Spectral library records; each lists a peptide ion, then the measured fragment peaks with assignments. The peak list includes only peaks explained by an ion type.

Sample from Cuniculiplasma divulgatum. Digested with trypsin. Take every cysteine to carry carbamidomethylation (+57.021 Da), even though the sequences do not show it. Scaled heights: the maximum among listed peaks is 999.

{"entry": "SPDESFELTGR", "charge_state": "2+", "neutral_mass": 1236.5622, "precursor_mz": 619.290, "mz_values": [282.107, 300.117, 333.184, 429.161, 446.271, 477.234, 566.775, 575.775, 610.275, 645.247, 722.386, 809.419, 938.464, 1053.490, 1237.570], "intensity_values": [13, 21, 16, 21, 29, 11, 15, 50, 38, 11, 73, 63, 74, 168, 999], "assignment": ["b3-H2O", "b3", "y3", "b4", "y4", "internal-SFEL", "y10-H2O++", "y10++", "parent-H2O++", "b6-H2O", "y6", "y7", "y8", "y9", "parent"]}
ID confidence: confident, 99%

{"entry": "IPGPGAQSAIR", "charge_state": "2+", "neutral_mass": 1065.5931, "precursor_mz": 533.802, "mz_values": [268.161, 400.223, 446.268, 574.332, 621.325, 702.392, 799.445, 953.521, 1066.599], "intensity_values": [14, 82, 15, 20, 15, 55, 41, 35, 999], "assignment": ["b3", "y8++", "y4", "y5", "b7", "y7", "y8", "y10", "parent"]}
ID confidence: confident, 99%